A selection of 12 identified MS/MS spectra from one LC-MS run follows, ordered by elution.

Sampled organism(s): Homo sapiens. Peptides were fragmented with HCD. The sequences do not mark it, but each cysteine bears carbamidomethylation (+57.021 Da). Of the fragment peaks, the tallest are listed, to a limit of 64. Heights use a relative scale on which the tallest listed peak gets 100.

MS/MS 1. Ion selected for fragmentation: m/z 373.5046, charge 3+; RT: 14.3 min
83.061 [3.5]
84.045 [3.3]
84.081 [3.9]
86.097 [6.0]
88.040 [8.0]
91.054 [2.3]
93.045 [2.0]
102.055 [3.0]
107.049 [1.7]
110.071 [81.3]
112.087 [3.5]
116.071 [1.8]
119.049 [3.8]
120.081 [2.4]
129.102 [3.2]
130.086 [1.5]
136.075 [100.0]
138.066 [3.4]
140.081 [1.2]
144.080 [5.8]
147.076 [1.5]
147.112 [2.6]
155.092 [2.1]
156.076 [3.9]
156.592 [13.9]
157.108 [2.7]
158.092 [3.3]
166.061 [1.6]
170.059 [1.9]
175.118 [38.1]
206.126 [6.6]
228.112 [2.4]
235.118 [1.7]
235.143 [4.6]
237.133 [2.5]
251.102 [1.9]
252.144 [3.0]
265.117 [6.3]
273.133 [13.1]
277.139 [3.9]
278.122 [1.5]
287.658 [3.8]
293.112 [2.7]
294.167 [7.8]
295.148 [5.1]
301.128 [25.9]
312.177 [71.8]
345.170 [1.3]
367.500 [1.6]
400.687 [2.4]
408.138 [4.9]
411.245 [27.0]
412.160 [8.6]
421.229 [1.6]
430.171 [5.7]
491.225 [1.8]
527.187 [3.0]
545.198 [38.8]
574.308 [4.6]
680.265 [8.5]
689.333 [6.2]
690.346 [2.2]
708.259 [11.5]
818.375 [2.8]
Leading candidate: HYEDYVHR, probability 99%
Marked peaks: 84.05 is imm E-H2O, 88.04 is imm D, 102.06 is imm E, 110.07 is imm H, 112.09 is imm R-NH3, 136.08 is imm Y, 156.59 is y2²⁺, 157.11 is y1-H2O, 158.09 is y1-NH3, 175.12 is y1, 206.13 is y3²⁺, 237.13 is internal-VH, 265.12 is internal-YE-CO, 273.13 is a2, 287.66 is y4²⁺, 293.11 is internal-YE, 294.17 is y2-H2O, 295.15 is y2-NH3, 301.13 is b2, 312.18 is y2, 345.17 is y5²⁺, 367.50 is parent-H2O³⁺, 400.69 is y6-H2O²⁺, 408.14 is internal-YED, 411.25 is y3, 412.16 is b3-H2O, 430.17 is b3, 491.23 is y7²⁺, 527.19 is b4-H2O, 545.20 is b4, 574.31 is y4, 680.27 is a5, 689.33 is y5, 708.26 is b5, 818.38 is y6

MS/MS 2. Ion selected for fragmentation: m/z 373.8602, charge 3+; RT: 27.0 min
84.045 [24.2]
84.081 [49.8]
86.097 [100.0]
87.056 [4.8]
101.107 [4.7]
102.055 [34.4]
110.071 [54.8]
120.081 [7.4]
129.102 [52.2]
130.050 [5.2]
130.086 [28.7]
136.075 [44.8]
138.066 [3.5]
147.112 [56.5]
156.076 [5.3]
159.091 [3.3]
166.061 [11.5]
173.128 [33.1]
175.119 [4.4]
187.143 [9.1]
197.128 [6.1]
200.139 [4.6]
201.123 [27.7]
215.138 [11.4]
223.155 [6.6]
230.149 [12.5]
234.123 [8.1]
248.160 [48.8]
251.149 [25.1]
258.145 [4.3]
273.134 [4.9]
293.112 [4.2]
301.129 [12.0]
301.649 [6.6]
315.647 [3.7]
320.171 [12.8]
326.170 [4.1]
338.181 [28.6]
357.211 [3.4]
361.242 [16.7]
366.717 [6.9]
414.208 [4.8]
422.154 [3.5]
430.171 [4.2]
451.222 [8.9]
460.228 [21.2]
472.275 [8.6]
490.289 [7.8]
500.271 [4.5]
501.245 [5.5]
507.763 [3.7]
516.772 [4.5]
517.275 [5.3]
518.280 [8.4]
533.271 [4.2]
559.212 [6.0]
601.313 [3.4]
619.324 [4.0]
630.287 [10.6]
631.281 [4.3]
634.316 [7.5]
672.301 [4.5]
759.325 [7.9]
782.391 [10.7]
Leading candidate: SLHYEEITK, probability 99%
Marked peaks: 84.05 is imm E-H2O, 84.08 is imm K-NH3, 86.10 is imm L/I, 101.11 is imm K, 102.06 is imm E, 110.07 is imm H, 129.10 is y1-H2O, 130.09 is y1-NH3, 136.08 is imm Y, 147.11 is y1, 173.13 is a2, 187.14 is internal-IT-CO, 197.13 is internal-IT-H2O, 201.12 is b2, 215.14 is internal-IT, 223.16 is internal-LH-CO, 230.15 is y2-H2O, 248.16 is y2, 251.15 is internal-LH, 273.13 is internal-HY-CO, 293.11 is internal-YE, 301.13 is internal-HY, 315.65 is b5²⁺, 320.17 is b3-H2O, 338.18 is b3, 361.24 is y3, 422.15 is internal-YEE, 430.17 is internal-HYE, 451.22 is y7-H2O²⁺, 460.23 is y7²⁺, 472.28 is y4-H2O, 490.29 is y4, 501.25 is b4, 507.76 is y8-H2O²⁺, 516.77 is y8²⁺, 517.28 is y8²⁺+i, 559.21 is internal-HYEE, 601.31 is y5-H2O, 619.32 is y5, 630.29 is b5, 759.33 is b6, 782.39 is y6

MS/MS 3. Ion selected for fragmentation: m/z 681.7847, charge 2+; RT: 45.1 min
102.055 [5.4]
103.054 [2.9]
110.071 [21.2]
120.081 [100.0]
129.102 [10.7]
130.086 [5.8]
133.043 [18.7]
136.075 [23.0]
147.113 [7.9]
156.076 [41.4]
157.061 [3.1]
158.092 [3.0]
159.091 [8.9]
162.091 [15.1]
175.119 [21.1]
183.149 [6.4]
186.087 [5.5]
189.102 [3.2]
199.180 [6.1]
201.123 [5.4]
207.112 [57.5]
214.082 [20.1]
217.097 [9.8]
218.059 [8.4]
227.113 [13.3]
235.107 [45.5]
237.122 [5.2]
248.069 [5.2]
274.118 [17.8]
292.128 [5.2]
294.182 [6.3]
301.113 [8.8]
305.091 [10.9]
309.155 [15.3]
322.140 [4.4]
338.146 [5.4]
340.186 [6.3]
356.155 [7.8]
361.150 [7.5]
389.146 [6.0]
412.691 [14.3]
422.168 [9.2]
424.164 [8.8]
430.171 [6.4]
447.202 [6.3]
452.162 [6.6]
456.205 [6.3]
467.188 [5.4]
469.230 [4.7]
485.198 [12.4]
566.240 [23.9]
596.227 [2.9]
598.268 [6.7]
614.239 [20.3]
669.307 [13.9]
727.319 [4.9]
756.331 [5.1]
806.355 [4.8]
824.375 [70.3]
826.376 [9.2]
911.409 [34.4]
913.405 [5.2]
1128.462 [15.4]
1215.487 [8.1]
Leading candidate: FSGCSPIEEEAH, probability 99%
Marked peaks: 102.06 is imm E, 110.07 is imm H, 120.08 is imm F, 133.04 is imm C(cam), 156.08 is y1, 207.11 is a2, 217.10 is b2-H2O, 218.06 is internal-GC, 227.11 is y2, 235.11 is b2, 248.07 is internal-CS, 274.12 is b3-H2O, 292.13 is b3, 305.09 is internal-SGC, 338.15 is y3-H2O, 340.19 is internal-PIE, 356.16 is y3, 412.69 is y7²⁺, 424.16 is a4, 447.20 is y8-H2O²⁺, 452.16 is b4, 456.21 is y8²⁺, 467.19 is y4-H2O, 469.23 is internal-PIEE, 485.20 is y4, 596.23 is y5-H2O, 598.27 is internal-PIEEE, 614.24 is y5, 669.31 is internal-PIEEEA, 727.32 is y6, 824.38 is y7, 911.41 is y8, 1128.46 is y10, 1215.49 is y11

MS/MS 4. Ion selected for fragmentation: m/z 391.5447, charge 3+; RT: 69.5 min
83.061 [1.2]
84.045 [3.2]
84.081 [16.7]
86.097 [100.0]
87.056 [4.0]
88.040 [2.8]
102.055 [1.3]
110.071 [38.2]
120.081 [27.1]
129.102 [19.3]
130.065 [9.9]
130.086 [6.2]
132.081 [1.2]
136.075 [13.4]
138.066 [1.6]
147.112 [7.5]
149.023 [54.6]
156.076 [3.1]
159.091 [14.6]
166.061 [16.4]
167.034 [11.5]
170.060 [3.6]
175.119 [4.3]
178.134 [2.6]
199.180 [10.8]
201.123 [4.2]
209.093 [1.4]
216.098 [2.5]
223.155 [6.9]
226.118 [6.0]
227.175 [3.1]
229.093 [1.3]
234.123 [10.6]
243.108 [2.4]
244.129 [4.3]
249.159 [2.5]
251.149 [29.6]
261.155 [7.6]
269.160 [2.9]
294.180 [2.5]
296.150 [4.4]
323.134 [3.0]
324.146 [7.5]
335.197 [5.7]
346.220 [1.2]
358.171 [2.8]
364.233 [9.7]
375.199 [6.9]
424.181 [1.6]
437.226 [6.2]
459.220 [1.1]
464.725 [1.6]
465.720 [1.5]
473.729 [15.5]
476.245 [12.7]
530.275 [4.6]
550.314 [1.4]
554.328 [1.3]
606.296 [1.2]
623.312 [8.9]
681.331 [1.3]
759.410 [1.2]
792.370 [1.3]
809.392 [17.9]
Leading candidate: LIHWFTNNK, probability 99%
Marked peaks: 84.08 is imm K-NH3, 86.10 is imm L/I, 87.06 is imm N, 110.07 is imm H, 120.08 is imm F, 129.10 is y1-H2O, 130.09 is y1-NH3, 147.11 is y1, 159.09 is imm W, 199.18 is a2, 216.10 is internal-TN, 223.16 is internal-IH-CO, 227.18 is b2, 229.09 is internal-NN, 244.13 is y2-NH3, 251.15 is internal-IH, 261.16 is y2, 296.15 is internal-HW-CO, 324.15 is internal-HW, 346.22 is b3-H2O, 358.17 is y3-NH3, 364.23 is b3, 375.20 is y3, 437.23 is internal-IHW, 459.22 is y4-NH3, 464.73 is y7-H2O²⁺, 473.73 is y7²⁺, 476.25 is y4, 530.28 is y8²⁺, 550.31 is b4, 623.31 is y5, 792.37 is y6-NH3, 809.39 is y6

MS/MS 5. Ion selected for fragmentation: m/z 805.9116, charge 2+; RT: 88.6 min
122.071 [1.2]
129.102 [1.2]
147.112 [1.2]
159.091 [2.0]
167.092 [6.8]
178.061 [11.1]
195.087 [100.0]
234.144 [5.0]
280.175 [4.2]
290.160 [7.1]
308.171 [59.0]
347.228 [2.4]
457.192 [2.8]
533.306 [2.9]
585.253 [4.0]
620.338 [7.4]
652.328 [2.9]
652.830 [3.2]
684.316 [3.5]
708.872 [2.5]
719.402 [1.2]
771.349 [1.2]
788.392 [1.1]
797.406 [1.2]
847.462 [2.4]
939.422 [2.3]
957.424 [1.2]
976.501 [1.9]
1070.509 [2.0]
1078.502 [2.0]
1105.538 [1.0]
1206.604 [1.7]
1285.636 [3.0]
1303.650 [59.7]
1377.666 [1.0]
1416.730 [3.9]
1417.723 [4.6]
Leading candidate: GHIPTEEQVSWLSK, probability 99%
Marked peaks: 129.10 is y1-H2O, 147.11 is y1, 159.09 is imm W, 167.09 is a2, 195.09 is b2, 234.14 is y2, 280.18 is a3, 290.16 is b3-H2O, 308.17 is b3, 347.23 is y3, 457.19 is internal-PTEE, 533.31 is y4, 585.25 is internal-PTEEQ, 620.34 is y5, 652.33 is y11²⁺, 652.83 is y11²⁺+i, 684.32 is internal-PTEEQV, 708.87 is y12²⁺, 719.40 is y6, 847.46 is y7, 976.50 is y8, 1206.60 is y10, 1285.64 is y11-H2O, 1303.65 is y11, 1377.67 is b12, 1416.73 is y12, 1417.72 is y12+i

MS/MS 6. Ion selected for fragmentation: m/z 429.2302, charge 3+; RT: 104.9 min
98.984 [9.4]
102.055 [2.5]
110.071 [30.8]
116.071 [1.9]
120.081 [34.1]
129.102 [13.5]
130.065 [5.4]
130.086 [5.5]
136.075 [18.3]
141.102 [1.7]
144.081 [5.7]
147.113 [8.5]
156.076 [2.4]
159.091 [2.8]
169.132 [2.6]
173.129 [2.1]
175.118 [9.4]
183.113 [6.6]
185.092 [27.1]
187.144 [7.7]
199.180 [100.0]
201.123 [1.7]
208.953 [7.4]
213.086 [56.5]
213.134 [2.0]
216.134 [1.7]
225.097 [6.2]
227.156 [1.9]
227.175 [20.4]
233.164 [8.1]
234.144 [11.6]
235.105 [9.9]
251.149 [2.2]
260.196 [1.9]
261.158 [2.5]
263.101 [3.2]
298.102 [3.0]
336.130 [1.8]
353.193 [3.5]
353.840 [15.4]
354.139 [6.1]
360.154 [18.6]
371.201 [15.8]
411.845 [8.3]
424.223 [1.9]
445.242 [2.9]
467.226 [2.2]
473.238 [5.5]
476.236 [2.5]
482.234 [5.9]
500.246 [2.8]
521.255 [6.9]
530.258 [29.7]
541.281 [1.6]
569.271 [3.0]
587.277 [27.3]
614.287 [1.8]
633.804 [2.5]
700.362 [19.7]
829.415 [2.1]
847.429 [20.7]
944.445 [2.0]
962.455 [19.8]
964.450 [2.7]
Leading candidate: LLPDFLSEHSK, probability 99%
Marked peaks: 102.06 is imm E, 110.07 is imm H, 120.08 is imm F, 129.10 is y1-H2O, 130.09 is y1-NH3, 147.11 is y1, 173.13 is internal-LS-CO, 183.11 is internal-LS-H2O, 185.09 is internal-PD-CO, 199.18 is a2, 201.12 is internal-LS, 213.09 is internal-PD, 216.13 is y2-H2O, 225.10 is internal-HS, 227.18 is b2, 233.16 is internal-FL-CO, 234.14 is y2, 235.11 is internal-DF-CO, 261.16 is internal-FL, 263.10 is internal-DF, 336.13 is internal-SEH-H2O, 353.19 is y3-H2O, 353.84 is y9³⁺, 354.14 is internal-SEH, 360.15 is internal-PDF, 371.20 is y3, 424.22 is y7²⁺, 467.23 is internal-LSEH, 473.24 is internal-LPDF, 482.23 is y4-H2O, 500.25 is y4, 521.26 is y9-H2O²⁺, 530.26 is y9²⁺, 569.27 is y5-H2O, 587.28 is y5, 700.36 is y6, 829.42 is y7-H2O, 847.43 is y7, 944.45 is y8-H2O, 962.46 is y8

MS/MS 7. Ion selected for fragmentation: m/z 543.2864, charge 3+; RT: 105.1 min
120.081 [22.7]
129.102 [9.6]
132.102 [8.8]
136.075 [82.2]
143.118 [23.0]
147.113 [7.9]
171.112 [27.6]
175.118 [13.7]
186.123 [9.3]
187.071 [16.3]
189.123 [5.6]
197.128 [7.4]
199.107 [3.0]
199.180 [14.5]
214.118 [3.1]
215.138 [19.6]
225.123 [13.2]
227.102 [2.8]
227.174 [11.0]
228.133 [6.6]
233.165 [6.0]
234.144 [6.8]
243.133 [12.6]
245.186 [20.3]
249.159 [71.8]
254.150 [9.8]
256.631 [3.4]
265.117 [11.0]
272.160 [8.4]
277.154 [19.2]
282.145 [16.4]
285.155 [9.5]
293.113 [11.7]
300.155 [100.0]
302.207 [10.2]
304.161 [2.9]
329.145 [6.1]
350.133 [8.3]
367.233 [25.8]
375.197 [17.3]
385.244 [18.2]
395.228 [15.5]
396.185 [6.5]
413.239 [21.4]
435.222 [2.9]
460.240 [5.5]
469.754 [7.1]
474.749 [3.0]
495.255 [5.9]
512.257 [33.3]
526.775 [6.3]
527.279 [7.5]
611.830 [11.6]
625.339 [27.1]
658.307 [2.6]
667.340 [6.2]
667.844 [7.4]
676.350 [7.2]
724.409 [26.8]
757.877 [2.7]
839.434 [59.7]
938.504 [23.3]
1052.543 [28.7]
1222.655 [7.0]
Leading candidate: IYEGINVDVIHAER, probability 99%
Marked peaks: 136.08 is imm Y, 143.12 is internal-GI-CO, 171.11 is internal-GI, 175.12 is y1, 186.12 is internal-NV-CO, 187.07 is internal-EG, 214.12 is internal-NV, 228.13 is internal-IN, 249.16 is a2, 256.63 is y4²⁺, 265.12 is internal-YE-CO, 277.15 is b2, 282.15 is internal-EGI-H2O, 285.16 is internal-GIN, 293.11 is internal-YE, 300.16 is internal-EGI, 304.16 is y2, 329.15 is internal-NVD, 350.13 is internal-YEG, 375.20 is y3, 469.75 is y8²⁺, 512.26 is y4, 526.78 is y9²⁺, 527.28 is y9²⁺+i, 611.83 is y11²⁺, 625.34 is y5, 667.34 is y12-H2O²⁺, 667.84 is y12-NH3²⁺, 676.35 is y12²⁺, 724.41 is y6, 757.88 is y13²⁺, 839.43 is y7, 938.50 is y8, 1052.54 is y9, 1222.66 is y11

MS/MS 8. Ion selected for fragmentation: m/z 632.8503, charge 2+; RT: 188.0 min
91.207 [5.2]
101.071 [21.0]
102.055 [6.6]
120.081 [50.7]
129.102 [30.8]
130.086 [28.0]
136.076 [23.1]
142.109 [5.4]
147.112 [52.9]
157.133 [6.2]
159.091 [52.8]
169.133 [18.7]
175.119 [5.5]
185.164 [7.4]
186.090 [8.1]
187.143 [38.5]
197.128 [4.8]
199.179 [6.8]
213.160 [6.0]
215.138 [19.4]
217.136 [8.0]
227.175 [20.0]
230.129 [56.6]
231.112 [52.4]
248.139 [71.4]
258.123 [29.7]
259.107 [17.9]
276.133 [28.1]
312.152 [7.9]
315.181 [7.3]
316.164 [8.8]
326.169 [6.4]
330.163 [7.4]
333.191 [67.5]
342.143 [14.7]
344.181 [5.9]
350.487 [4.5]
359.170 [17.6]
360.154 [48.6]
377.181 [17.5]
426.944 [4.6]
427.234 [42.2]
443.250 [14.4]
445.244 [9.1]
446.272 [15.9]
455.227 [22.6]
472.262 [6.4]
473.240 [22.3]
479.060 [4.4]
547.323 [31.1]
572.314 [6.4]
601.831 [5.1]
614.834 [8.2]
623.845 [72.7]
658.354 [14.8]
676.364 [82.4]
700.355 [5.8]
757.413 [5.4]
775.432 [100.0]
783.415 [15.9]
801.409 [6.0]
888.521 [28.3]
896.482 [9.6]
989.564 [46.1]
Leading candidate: QFTLVETLWK, probability 99%
Marked peaks: 101.07 is a1, 102.06 is imm E, 120.08 is imm F, 129.10 is y1-H2O, 130.09 is y1-NH3, 147.11 is y1, 159.09 is imm W, 185.16 is internal-LV-CO, 187.14 is internal-TL-CO, 197.13 is internal-TL-H2O, 213.16 is internal-LV, 215.14 is internal-TL, 248.14 is a2, 258.12 is b2-H2O, 259.11 is b2-NH3, 276.13 is b2, 312.15 is internal-VET-H2O, 315.18 is y2-H2O, 316.16 is y2-NH3, 326.17 is internal-ETL-H2O, 330.16 is internal-VET, 333.19 is y2, 344.18 is internal-ETL, 359.17 is b3-H2O, 360.15 is b3-NH3, 377.18 is b3, 443.25 is internal-TLVE, 446.27 is y3, 473.24 is b4-NH3, 547.32 is y4, 623.85 is parent-H2O²⁺, 658.35 is y5-H2O, 676.36 is y5, 775.43 is y6, 801.41 is b7-H2O, 888.52 is y7, 989.56 is y8

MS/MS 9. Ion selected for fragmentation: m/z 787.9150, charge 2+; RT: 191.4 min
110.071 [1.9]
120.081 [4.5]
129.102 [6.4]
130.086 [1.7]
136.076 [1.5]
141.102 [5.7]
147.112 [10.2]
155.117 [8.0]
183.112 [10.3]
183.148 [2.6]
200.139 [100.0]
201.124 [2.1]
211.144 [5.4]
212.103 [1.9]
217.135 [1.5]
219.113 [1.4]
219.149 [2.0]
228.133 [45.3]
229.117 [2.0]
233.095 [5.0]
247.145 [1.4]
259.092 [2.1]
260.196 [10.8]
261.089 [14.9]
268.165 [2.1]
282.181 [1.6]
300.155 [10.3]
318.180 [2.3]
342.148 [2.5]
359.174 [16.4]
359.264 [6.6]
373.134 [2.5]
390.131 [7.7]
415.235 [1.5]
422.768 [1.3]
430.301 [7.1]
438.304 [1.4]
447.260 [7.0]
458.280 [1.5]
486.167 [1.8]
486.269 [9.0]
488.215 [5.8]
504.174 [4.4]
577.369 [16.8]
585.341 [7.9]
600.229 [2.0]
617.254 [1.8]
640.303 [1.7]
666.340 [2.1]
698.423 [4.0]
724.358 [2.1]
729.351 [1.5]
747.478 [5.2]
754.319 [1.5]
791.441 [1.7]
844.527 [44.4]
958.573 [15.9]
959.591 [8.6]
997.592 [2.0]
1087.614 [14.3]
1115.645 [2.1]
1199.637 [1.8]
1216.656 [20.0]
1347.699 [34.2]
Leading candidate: NIMEENPGIFAVLK, probability 99%
Marked peaks: 120.08 is imm F, 129.10 is y1-H2O, 130.09 is y1-NH3, 147.11 is y1, 200.14 is a2, 212.10 is internal-NP, 219.11 is internal-FA, 228.13 is b2, 233.10 is internal-ME-CO, 259.09 is internal-EE, 260.20 is y2, 261.09 is internal-ME, 268.17 is internal-PGI, 318.18 is internal-GIF, 342.15 is b3-NH3, 359.17 is b3, 359.26 is y3, 373.13 is internal-EEN, 390.13 is internal-MEE, 415.24 is internal-PGIF, 422.77 is y8²⁺, 430.30 is y4, 486.27 is internal-PGIFA, 488.22 is b4, 504.17 is internal-MEEN, 577.37 is y5, 585.34 is internal-PGIFAV, 600.23 is b5-NH3, 617.25 is b5, 747.48 is y7, 844.53 is y8, 958.57 is y9, 1087.61 is y10, 1199.64 is y11-NH3, 1216.66 is y11, 1347.70 is y12

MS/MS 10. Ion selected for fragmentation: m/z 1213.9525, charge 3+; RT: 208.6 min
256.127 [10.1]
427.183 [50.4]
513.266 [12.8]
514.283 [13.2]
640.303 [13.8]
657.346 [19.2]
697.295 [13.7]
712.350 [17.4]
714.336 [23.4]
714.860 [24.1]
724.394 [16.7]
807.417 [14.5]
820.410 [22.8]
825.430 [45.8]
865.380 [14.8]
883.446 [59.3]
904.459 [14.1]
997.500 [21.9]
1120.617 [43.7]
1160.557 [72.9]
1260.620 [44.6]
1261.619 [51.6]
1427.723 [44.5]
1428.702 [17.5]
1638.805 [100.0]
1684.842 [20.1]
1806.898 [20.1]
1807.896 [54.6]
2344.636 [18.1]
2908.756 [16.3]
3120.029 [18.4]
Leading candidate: LAPDVDLTPVVPSAVNMNPAPNPAVYNPEAVNEPK, probability 90%
Marked peaks: 256.13 is internal-PSA, 427.18 is internal-PDVD, 657.35 is y6, 724.39 is b7, 807.42 is b8-H2O, 825.43 is b8, 883.45 is y8, 997.50 is y9, 1120.62 is b11, 1160.56 is y10, 1260.62 is y24²⁺, 1427.72 is y13, 1638.81 is y15, 1806.90 is y17

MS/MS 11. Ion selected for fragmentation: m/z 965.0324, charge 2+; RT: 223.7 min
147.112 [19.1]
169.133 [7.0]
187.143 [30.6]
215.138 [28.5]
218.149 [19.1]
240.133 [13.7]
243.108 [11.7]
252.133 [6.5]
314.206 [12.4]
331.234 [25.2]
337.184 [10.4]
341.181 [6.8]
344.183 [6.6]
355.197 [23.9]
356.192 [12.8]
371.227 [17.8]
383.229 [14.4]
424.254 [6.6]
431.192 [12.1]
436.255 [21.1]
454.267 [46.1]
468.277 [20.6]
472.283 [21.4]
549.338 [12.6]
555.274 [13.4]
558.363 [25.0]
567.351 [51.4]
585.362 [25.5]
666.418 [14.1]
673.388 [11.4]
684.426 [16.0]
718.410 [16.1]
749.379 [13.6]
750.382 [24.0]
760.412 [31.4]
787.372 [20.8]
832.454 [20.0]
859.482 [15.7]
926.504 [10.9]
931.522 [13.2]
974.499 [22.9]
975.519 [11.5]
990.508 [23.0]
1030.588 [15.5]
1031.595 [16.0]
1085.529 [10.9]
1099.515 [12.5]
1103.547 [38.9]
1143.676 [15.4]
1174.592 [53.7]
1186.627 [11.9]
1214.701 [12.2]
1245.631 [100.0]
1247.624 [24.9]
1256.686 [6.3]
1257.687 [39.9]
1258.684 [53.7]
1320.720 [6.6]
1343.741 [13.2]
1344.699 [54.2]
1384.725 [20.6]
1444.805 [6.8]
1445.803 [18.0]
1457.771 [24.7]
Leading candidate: TIVSALVAAEDVSDNIIAK, probability 99%
Marked peaks: 147.11 is y1, 187.14 is a2, 215.14 is b2, 218.15 is y2, 314.21 is b3, 331.23 is y3, 371.23 is internal-IVSA, 383.23 is b4-H2O, 454.27 is b5-H2O, 472.28 is b5, 558.36 is y5, 567.35 is b6-H2O, 585.36 is b6, 666.42 is b7-H2O, 673.39 is y6, 684.43 is b7, 760.41 is y7, 859.48 is y8, 974.50 is y9, 1085.53 is y10-H2O, 1103.55 is y10, 1174.59 is y11, 1245.63 is y12, 1256.69 is b13, 1344.70 is y13, 1457.77 is y14

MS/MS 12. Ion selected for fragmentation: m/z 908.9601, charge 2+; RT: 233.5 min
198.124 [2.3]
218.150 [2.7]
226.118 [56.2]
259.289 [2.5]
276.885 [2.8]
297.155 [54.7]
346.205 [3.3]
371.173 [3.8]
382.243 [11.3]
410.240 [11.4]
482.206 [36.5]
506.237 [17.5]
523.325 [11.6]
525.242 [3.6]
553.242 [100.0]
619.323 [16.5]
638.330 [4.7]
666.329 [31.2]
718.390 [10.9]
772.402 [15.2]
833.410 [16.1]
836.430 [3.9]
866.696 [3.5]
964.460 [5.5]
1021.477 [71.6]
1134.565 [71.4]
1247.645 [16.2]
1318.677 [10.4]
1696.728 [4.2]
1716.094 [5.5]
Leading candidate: CIPQAILGMDVLCQAK, probability 99%
Marked peaks: 198.12 is internal-PQ-CO, 218.15 is y2, 226.12 is internal-PQ, 297.16 is internal-PQA, 346.21 is y3, 371.17 is b3, 410.24 is internal-IPQA, 482.21 is b4-NH3, 506.24 is y4, 523.33 is internal-PQAIL, 553.24 is b5-NH3, 619.32 is y5, 666.33 is b6-NH3, 718.39 is y6, 772.40 is y14²⁺, 833.41 is y7, 836.43 is b8-NH3, 964.46 is y8, 1021.48 is y9, 1134.57 is y10, 1247.65 is y11, 1318.68 is y12